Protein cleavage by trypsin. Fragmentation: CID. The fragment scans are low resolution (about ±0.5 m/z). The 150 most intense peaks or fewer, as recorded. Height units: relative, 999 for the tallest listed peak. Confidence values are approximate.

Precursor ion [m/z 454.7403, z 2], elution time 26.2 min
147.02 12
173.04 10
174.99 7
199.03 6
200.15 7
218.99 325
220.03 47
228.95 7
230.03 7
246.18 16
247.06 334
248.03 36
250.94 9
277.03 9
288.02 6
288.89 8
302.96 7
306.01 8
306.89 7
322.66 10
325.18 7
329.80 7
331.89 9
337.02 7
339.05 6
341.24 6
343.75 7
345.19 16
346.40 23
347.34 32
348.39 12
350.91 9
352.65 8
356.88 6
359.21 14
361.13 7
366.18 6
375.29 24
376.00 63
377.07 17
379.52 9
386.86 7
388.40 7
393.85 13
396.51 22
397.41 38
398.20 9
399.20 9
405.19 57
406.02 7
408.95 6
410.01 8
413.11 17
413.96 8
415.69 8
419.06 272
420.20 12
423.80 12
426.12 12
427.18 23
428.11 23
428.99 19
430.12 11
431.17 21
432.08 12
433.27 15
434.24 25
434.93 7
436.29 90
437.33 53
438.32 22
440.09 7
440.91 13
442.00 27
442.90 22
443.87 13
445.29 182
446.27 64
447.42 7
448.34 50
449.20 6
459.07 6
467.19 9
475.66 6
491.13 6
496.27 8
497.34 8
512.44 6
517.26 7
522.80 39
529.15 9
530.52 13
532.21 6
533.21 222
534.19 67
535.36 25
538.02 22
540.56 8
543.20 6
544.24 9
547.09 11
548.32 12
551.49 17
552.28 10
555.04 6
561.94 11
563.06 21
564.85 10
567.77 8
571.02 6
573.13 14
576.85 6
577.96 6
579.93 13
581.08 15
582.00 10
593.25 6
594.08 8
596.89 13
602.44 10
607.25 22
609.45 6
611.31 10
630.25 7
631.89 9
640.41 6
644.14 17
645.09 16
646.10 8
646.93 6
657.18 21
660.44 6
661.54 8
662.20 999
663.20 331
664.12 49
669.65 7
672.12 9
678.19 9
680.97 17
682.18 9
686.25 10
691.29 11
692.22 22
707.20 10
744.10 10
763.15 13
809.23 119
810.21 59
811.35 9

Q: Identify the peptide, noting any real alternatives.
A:
- VFEGETVK | 0.98

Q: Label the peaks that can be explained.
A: 347.34: y3, 533.21: y5, 662.20: y6, 809.23: y7, 247.06: b2, 376.00: b3, 218.99: a2, 445.29: prec-H2O²⁺, 377.07: b3 iso1, 810.21: y7 iso1